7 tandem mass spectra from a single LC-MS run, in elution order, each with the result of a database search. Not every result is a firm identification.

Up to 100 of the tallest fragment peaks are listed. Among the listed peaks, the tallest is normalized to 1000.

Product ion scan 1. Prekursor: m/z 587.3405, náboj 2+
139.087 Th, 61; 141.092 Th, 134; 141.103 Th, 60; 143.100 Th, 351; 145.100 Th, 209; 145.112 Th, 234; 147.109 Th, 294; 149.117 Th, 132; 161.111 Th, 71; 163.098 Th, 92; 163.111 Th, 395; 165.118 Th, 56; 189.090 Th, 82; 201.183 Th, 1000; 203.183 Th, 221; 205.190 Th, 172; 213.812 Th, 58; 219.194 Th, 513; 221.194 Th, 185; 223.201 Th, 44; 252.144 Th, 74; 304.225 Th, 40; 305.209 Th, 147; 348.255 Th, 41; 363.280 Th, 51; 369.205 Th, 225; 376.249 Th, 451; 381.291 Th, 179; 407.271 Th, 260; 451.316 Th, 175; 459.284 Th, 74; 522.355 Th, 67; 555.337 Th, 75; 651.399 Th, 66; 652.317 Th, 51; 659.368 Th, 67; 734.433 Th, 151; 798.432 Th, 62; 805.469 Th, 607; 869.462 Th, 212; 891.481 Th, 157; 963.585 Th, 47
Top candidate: not identified

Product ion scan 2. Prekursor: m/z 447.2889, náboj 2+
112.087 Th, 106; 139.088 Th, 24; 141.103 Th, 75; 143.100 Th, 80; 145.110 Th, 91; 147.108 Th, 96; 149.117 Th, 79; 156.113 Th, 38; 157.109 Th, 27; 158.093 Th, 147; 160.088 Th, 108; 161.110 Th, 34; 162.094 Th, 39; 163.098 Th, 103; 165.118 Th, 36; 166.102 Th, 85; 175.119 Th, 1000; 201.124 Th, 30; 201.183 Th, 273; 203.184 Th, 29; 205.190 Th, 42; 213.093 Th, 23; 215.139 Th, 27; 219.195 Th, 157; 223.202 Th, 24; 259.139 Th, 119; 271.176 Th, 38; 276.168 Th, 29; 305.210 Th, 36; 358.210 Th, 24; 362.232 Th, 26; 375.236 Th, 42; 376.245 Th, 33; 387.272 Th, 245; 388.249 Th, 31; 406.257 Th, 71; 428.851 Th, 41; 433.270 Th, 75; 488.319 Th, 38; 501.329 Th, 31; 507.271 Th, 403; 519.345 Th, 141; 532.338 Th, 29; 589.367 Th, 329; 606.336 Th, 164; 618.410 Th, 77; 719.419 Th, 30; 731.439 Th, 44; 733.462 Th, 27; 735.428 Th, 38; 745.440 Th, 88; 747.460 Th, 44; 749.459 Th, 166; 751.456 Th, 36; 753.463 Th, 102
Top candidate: no reliable match

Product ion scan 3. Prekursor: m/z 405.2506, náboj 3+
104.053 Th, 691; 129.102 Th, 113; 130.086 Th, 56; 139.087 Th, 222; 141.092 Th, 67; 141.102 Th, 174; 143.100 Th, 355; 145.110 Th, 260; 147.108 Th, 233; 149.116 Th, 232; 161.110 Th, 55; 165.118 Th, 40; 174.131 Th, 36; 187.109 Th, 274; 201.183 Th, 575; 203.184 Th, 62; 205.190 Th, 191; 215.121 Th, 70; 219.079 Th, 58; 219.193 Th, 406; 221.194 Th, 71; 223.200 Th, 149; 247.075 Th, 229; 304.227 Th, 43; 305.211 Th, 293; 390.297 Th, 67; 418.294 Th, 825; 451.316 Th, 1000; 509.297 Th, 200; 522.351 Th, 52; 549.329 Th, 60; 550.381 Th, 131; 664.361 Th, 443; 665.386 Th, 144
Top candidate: (+304.21)-SAGGSVK(+304.21) [0.25]
What each peak is:
mz,ion
451.316,y1
664.361,b5
305.211,intact tag
550.381,y2

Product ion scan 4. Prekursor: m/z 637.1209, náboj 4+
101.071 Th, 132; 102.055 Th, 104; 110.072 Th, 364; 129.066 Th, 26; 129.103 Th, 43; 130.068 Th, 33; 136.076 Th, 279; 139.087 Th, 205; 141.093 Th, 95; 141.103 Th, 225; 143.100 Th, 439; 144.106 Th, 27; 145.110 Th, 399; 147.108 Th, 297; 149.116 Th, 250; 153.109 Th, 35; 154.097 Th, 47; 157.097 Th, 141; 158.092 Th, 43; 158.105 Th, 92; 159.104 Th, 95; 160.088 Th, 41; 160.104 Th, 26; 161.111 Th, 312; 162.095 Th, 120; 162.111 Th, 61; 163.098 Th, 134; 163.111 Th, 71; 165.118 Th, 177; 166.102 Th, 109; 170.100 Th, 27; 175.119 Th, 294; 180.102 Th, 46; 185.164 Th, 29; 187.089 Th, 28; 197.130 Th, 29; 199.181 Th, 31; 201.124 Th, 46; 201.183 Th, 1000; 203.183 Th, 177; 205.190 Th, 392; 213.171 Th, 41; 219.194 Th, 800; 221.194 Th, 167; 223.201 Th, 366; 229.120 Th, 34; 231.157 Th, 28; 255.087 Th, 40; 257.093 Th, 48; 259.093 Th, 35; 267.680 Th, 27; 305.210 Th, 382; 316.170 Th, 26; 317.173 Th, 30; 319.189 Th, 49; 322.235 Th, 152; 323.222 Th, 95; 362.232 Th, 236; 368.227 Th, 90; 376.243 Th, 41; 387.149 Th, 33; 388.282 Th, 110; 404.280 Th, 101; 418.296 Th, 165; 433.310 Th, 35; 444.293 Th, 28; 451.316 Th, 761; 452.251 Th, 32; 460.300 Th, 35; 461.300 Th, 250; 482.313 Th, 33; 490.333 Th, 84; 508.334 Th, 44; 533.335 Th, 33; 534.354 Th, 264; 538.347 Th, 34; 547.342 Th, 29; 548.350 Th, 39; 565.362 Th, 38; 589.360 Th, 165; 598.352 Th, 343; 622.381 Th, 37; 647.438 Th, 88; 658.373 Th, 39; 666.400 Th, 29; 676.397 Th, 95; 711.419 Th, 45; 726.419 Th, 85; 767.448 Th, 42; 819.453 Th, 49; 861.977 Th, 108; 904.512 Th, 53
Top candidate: (+304.21)-GVQSLDK(+304.21)NGVDLLM(+15.99)K(+304.21) [0.60]
What each peak is:
mz,ion
451.316,y1
305.210,intact tag
598.352,y2
534.354,y2-CH4SO
461.300,b2
362.232,b1
589.360,b3
101.071,Imm-Q
676.397,b4
647.438,y3-CH4SO
904.512,b6
658.373,b4-H2O
433.310,a2

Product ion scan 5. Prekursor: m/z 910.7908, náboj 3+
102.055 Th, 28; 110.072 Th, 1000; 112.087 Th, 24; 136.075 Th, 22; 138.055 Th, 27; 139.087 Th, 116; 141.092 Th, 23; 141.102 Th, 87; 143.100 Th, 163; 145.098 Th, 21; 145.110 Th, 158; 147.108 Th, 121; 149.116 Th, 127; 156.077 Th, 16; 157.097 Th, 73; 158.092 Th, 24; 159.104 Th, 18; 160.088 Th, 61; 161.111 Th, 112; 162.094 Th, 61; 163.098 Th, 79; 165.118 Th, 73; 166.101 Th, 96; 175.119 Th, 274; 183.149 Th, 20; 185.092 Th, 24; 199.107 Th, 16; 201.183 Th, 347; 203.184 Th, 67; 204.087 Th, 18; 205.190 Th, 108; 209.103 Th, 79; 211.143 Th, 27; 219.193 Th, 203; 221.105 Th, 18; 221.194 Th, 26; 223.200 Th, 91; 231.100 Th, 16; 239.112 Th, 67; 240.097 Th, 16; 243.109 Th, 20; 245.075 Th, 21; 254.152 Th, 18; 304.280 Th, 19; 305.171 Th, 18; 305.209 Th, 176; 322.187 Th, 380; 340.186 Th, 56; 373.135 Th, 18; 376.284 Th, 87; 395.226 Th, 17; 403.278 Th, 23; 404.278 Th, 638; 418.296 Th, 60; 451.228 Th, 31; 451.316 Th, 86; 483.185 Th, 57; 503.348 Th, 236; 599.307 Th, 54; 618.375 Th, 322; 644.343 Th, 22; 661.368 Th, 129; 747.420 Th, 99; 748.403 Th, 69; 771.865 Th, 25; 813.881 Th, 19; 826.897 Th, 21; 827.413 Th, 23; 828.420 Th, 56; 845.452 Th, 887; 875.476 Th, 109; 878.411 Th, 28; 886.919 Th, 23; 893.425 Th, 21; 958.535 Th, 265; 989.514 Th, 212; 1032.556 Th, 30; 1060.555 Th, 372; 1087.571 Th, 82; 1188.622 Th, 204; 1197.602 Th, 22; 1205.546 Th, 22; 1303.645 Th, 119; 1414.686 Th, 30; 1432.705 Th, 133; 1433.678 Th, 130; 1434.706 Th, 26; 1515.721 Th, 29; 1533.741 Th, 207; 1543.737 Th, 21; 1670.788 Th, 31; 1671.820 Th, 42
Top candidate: unassigned

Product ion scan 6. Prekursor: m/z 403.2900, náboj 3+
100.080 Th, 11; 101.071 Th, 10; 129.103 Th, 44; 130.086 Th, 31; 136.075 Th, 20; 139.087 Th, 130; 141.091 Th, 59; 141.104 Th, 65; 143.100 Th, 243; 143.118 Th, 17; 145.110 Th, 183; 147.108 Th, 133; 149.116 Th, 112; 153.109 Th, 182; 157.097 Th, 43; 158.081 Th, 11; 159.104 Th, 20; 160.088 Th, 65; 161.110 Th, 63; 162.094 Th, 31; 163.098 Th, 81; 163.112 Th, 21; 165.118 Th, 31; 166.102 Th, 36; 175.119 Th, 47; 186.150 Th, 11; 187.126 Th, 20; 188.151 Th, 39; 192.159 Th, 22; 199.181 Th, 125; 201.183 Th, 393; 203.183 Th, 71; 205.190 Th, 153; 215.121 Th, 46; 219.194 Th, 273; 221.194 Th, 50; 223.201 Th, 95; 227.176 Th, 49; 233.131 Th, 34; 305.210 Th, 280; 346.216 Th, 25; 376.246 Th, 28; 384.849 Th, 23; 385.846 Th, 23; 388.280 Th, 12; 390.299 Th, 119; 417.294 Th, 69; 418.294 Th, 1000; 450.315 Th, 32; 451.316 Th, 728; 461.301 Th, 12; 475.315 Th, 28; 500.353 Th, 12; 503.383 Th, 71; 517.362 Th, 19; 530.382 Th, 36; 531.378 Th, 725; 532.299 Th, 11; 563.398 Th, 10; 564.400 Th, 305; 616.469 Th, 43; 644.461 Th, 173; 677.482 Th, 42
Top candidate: no reliable match

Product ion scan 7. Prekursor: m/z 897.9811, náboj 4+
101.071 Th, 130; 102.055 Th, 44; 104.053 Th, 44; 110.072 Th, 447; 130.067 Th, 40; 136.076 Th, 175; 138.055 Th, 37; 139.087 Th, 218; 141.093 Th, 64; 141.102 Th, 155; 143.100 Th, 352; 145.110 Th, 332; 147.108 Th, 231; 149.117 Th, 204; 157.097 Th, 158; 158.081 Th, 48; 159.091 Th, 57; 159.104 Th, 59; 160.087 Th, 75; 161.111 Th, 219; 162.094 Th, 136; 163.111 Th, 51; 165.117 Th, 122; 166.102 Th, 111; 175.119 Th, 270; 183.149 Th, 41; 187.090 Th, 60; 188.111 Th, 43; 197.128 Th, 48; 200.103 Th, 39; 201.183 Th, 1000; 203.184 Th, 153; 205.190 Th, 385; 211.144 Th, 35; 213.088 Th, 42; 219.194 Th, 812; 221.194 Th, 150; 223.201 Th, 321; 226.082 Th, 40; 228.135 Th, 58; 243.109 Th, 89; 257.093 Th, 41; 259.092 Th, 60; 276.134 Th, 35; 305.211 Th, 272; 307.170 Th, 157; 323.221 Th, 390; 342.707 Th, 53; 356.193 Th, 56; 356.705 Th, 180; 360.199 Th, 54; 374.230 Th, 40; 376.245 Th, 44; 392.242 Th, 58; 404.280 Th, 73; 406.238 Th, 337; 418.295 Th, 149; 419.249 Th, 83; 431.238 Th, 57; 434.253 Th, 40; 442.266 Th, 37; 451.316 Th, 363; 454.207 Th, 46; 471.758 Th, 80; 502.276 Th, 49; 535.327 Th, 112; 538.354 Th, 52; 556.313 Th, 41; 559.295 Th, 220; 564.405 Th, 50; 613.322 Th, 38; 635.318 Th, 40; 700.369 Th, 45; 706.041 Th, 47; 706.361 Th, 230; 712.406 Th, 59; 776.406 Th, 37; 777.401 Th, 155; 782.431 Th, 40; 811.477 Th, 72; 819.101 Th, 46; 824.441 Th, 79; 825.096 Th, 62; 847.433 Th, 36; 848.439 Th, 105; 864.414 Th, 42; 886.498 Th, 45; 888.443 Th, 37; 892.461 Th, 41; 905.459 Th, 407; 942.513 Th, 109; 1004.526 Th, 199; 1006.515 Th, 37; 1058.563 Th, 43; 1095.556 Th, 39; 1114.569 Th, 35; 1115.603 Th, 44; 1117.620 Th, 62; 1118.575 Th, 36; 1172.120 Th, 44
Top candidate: unknown

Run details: Taxon: Acanthochromis polyacanthus. The study examines how elevated CO2 (short-term, long-term developmental and inter-generational exposure) affects the brain proteome of 5-week-old juvenile spiny damselfish whose parents were either behaviourally sensitive or tolerant to elevated CO2. Pools of three brains per treatment and parental phenotype were labelled with iTRAQ 8-plex, giving two experiments (two family lines) each mixing four CO2 treatments for two parental phenotypes. Sample details: material: whole brain; time: juvenile, 5 weeks old; extract: protein, tryptic peptides, SCX fractionated; mixed channels: control and elevated CO2 (short-term, long-term, inter-generational) for sensitive and tolerant parental phenotypes. Peptides were produced with trypsin as the protease. The instrument used was Q Exactive HF.